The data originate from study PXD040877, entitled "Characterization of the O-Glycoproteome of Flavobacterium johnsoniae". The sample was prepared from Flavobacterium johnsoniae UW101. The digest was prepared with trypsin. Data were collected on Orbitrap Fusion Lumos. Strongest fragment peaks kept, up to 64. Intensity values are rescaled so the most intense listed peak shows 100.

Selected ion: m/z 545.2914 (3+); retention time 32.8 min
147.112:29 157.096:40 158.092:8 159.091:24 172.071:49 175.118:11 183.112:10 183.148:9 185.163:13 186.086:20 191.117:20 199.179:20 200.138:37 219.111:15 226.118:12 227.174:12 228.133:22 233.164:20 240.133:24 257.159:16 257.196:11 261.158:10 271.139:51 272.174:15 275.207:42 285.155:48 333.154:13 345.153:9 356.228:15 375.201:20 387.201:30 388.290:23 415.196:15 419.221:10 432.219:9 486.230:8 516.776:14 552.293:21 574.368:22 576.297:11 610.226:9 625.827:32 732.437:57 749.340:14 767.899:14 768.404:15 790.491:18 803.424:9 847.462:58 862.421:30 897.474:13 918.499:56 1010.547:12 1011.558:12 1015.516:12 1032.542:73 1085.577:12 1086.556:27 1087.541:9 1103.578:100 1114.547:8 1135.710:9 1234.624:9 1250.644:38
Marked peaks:
| m/z | ion |
|---|---|
| 147.112 | y1+ |
| 157.096 | b2+ |
| 158.092 | int(AN-CO) |
| 159.091 | W immonium |
| 172.071 | int(GN) |
| 186.086 | int(AN) |
| 191.117 | int(FA-CO) |
| 200.138 | int(NL-CO) |
| 219.111 | int(FA) |
| 228.133 | int(NL) |
| 233.164 | int(LF-CO) |
| 257.196 | y2-H2O+ |
| 261.158 | int(LF) |
| 271.139 | b3+ |
| 275.207 | y2+ |
| 285.155 | int(GNL) |
| 333.154 | int(FAN) |
| 345.153 | int(GTW) |
| 375.201 | int(NLF) |
| 388.290 | y3+ |
| 432.219 | int(GNLF) |
| 516.776 | y9++ |
| 552.293 | y10++ |
| 574.368 | y4+ |
| 625.827 | y11++ |
| 732.437 | y6+ |
| 767.899 | y14++ |
| 768.404 | y14++ 13C |
| 847.462 | y7+ |
| 918.499 | y8+ |
| 1015.516 | y9-NH3+ |
| 1032.542 | y9+ |
| 1085.577 | y10-H2O+ |
| 1086.556 | y10-NH3+ |
| 1103.578 | y10+ |
| 1250.644 | y11+ |
Top hit: VGNLFANADGTWIKK
Confidence: 99%
Elemental formula: C75H116N20O21 | Precursor mass error: -6.1 ppm | Intensity explained: 73% | Cleavages seen: 13 of 14 | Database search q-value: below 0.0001 | Source protein: DUF2874 domain containing protein (Fjoh_0643, A5FM86) | Position in protein: 84-98 | Organism: Flavobacterium johnsoniae | Precursor neutral mass: 1632.852 Da | Order not fixed by the main ion series: G10-T11